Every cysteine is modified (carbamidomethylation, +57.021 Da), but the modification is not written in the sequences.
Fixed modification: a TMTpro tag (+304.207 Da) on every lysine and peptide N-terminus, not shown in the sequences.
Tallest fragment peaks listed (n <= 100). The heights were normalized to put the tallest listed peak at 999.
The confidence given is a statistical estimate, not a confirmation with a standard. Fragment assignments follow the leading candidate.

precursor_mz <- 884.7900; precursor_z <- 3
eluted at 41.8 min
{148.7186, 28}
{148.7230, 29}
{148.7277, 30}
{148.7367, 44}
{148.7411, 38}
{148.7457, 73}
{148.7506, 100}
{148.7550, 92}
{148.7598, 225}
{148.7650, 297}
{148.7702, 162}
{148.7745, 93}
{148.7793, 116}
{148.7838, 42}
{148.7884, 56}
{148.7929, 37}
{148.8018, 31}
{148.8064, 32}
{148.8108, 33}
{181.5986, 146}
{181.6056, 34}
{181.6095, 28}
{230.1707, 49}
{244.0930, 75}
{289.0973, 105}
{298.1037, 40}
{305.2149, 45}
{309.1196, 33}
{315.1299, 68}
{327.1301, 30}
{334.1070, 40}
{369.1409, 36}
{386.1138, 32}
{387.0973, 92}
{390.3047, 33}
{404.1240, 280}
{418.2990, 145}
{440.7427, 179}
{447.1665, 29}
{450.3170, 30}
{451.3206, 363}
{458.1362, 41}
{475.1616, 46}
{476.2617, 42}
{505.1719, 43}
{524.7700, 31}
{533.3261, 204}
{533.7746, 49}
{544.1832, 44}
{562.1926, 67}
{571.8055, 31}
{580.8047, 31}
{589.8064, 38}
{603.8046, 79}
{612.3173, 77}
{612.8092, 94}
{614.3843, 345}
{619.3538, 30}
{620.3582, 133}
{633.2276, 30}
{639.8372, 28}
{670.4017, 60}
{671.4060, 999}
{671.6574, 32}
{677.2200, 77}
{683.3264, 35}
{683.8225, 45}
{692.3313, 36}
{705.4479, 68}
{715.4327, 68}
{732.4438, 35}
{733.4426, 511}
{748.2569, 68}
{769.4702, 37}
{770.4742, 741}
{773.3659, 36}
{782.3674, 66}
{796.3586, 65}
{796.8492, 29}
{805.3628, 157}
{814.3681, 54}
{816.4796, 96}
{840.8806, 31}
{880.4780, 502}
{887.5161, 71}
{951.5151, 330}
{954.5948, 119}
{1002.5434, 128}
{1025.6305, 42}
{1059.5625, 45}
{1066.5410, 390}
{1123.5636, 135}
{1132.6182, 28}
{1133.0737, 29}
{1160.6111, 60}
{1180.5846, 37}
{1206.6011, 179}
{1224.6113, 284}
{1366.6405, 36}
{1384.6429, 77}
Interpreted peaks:
671.4060,y3
770.4742,y4
733.4426,b4
880.4780,b5
1066.5410,b7
451.3206,y1
614.3843,y2
951.5151,b6
1224.6113,b9
404.1240,internal-CQD
533.3261,b2
1206.6011,b9-H2O
418.2990,b1
1123.5636,b8
620.3582,b3
1002.5434,b7-CH4SO
954.5948,y6
289.0973,internal-CQ
816.4796,b5-CH4SO
1384.6429,b10
244.0930,internal-QD
887.5161,b6-CH4SO
715.4327,b4-H2O
705.4479,a4
315.1299,internal-QDA
1160.6111,b9-CH4SO
475.1616,internal-CQDA
1059.5625,b8-CH4SO
305.2149,intact tag
505.1719,internal-TCQD
1025.6305,y7
334.1070,internal-M(+15.99)AD
1366.6405,b10-H2O
390.3047,a1
447.1665,internal-GTCQ
Likeliest peptide: IDSLM(+15.99)ADGTCQDAAIVGYK (99%)
PTMs: oxidation on M5
Formula: C101[13C]14H188N24[15N]4O38S2
Explained intensity: 63%
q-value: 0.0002

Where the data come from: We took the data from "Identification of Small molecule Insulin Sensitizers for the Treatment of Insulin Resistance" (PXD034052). Organism(s): Mus musculus. Recorded for this sample: multiplex: pooled TMTpro-16plex channels of mixed experimental conditions. Proteolysis: trypsin. The spectra come from Orbitrap Eclipse, and fragmentation was by HCD.